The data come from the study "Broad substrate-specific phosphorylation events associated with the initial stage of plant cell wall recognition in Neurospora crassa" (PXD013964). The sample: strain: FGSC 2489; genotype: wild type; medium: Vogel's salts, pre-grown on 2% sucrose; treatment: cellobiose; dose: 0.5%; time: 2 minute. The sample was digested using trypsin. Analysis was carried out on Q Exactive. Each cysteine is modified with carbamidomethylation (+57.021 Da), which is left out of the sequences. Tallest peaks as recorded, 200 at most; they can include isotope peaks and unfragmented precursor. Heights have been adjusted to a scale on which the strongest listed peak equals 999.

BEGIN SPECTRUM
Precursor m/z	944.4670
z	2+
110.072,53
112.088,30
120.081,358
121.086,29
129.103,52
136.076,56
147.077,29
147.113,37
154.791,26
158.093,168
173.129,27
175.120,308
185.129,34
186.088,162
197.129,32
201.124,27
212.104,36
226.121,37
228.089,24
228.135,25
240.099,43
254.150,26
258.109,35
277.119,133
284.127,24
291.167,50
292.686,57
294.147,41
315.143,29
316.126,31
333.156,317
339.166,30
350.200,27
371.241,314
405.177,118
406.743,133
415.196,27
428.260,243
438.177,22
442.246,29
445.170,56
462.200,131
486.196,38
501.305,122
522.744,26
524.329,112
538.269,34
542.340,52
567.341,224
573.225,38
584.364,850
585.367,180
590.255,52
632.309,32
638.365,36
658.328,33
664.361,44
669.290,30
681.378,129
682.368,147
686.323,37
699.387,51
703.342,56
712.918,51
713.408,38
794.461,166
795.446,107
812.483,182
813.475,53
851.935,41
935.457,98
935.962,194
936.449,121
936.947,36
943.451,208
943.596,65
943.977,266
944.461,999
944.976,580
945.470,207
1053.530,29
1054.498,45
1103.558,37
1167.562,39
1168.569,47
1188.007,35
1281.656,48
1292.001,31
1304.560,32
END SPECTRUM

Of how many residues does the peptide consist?
Its length is 17 residues.

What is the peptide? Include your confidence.
NAFEQLNGSDLN[Deamidated]GRPVR
ID confidence: 99%
Lower-ranked matches: none close

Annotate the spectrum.
175.120: y1
371.241: y3
584.364: y5
699.387: y6
812.483: y7
851.935: y15²⁺
186.088: b2
333.156: b3
462.200: b4
590.255: b5
703.342: b6
1304.560: b12
567.341: y5-NH3
682.368: y6-NH3
795.446: y7-NH3
1053.530: y10-H2O
1168.569: y11-NH3
1281.656: y12-NH3
315.143: b3-H2O
316.126: b3-NH3
445.170: b4-NH3
573.225: b5-NH3
686.323: b6-NH3
158.093: a2
935.457: precursor-H2O²⁺
935.962: precursor-NH3²⁺
197.129: PV internal
228.135: LN internal
240.099: EQ-H2O internal
258.109: EQ internal
277.119: FE internal
405.177: FEQ internal
112.088: R-NH3 immonium
120.081: F immonium
121.086: F immonium+i
585.367: y5+i

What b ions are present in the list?
b2, b3, b4, b5, b6 and b12.

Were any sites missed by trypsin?
Missed cleavages: none.

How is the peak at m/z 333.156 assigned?
The ion b3 gives the peak at m/z 333.156; it corresponds to the first 3 residues (NAF), charge 1+.